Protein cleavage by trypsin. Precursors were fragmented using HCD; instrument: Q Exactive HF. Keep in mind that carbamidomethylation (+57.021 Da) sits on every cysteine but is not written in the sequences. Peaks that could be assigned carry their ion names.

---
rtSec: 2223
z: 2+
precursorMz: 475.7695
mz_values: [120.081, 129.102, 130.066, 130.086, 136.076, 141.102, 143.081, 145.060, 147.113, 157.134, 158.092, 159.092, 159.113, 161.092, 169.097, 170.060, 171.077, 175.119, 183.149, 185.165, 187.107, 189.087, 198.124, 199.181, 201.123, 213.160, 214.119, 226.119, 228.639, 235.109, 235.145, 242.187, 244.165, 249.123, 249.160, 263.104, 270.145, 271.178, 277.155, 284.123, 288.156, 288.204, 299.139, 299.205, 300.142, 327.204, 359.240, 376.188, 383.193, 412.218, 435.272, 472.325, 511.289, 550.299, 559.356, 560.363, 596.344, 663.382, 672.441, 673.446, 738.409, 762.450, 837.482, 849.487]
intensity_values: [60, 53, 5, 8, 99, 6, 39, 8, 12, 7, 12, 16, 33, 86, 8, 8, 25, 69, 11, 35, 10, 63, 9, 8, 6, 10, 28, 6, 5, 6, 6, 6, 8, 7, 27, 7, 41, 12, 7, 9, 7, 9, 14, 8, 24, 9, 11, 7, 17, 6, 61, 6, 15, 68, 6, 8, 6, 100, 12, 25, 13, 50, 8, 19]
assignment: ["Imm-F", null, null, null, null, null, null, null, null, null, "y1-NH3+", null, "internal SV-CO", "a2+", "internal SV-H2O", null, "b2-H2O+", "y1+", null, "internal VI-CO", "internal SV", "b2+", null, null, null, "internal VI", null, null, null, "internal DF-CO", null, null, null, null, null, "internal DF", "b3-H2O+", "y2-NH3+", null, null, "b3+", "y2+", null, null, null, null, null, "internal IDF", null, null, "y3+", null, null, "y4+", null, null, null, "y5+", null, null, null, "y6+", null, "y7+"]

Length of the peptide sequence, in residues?
8 amino acid residues.

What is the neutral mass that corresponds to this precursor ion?
Neutral mass: 949.524 Da; formula: (m/z − 1.00728) × 2.

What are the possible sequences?
TSVIDFLR (near certain)

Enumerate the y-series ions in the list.
y1, y2, y3, y4, y5, y6 and y7.

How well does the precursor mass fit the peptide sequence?
Theoretical m/z 475.7689; mass error +1.2 ppm.

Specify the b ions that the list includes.
b2 and b3.

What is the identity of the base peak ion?
The ion y5+ gives the peak at m/z 663.382; it corresponds to the last 5 residues (IDFLR), charge 1+.